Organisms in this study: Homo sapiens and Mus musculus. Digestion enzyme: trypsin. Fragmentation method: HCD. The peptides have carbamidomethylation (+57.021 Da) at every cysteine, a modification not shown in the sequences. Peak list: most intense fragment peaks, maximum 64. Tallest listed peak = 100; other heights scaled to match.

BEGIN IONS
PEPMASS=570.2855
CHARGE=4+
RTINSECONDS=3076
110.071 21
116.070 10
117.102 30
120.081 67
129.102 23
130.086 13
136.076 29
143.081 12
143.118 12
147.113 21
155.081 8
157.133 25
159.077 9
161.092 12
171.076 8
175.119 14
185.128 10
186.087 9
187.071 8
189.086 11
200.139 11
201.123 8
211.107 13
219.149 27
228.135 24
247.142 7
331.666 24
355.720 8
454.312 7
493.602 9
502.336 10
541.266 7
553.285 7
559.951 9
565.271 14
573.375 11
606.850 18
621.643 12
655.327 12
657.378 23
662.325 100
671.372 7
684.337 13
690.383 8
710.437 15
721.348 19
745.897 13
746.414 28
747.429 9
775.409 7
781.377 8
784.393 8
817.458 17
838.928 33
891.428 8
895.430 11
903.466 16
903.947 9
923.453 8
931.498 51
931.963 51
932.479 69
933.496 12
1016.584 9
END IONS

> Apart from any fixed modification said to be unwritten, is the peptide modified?
No, nothing to report.

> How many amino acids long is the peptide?
20 residues in total.

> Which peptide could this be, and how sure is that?
VQSTGEGEAQRYFDHALTLR, probability 99%

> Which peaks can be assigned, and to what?
* 110.071 = Imm-H
* 120.081 = Imm-F
* 136.076 = Imm-Y
* 175.119 = y1
* 200.139 = a2
* 211.107 = b2-NH3
* 228.135 = b2
* 355.720 = y6²⁺
* 502.336 = y4
* 573.375 = y5
* 621.643 = y16³⁺
* 655.327 = y17³⁺
* 684.337 = y18³⁺
* 710.437 = y6
* 745.897 = y12²⁺
* 838.928 = y14²⁺
* 923.453 = y16-NH3²⁺
* 931.963 = y16²⁺

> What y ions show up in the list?
y1, y4, y5, y6, y12, y14, y16, y17 and y18.

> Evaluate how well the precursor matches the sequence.
That is an error of -0.4 ppm, since the calculated m/z is 570.2857.